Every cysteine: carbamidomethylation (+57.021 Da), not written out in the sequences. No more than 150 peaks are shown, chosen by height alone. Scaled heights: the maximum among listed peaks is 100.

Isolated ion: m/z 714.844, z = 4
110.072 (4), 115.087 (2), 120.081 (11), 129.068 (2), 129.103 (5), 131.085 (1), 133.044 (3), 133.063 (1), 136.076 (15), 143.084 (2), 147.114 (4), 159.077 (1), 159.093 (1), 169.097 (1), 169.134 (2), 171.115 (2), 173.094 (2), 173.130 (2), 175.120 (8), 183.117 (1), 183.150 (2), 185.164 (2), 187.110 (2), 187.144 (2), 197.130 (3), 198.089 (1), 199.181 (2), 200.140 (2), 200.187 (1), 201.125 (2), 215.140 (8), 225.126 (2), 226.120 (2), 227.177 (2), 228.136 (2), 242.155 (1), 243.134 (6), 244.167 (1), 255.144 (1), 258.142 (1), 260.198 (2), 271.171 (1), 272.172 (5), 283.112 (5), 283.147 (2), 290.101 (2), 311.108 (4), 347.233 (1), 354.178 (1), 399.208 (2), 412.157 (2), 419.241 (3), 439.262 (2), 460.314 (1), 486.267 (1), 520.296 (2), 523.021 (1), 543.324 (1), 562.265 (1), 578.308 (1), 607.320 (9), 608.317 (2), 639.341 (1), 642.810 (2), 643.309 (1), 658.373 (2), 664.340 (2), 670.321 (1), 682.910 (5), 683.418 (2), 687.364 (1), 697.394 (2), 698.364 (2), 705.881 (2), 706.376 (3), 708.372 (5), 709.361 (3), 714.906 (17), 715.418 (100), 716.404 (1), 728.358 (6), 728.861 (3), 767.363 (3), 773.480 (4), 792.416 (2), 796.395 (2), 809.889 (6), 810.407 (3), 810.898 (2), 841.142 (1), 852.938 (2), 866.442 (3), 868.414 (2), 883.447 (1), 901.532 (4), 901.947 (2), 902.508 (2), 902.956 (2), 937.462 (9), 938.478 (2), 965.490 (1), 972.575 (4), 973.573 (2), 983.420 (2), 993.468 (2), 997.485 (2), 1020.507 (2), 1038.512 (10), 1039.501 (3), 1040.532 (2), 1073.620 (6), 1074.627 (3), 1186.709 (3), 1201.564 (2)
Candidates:
#1 SSDFGKTWRVYQYLAADCTSTFPR	99%
PTMs: only the fixed ones
Calculated monoisotopic mass: 2855.3337 Da
Matched intensity: 24%
Backbone bonds with an ion: 14 of 23
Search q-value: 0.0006
Organism: Homo sapiens
Measured neutral mass: 2855.347 Da
What each peak is:
120.08,imm. F
133.04,imm. C(cam)
136.08,imm. Y
159.09,imm. W
175.12,y1
255.14,y2-NH3
272.17,y2
290.10,b3
419.24,y3
520.30,y4
607.32,y5
664.34,b11++
708.37,y6
728.36,b12++
728.86,b12++ isotope
809.89,b13++
866.44,b14++
868.41,y7
901.95,b15++
937.46,b16++
965.49,y16-H2O++
983.42,y8

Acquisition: The sample derives from Homo sapiens. Sample details: material: integrin adhesion complexes from keratinocytes; time: 72 h culture; extract: DTBP-crosslinked integrin adhesion complex isolation, in-gel trypsin digestion. Proteins were digested with trypsin. What were the spectra measured on? Q Exactive HF.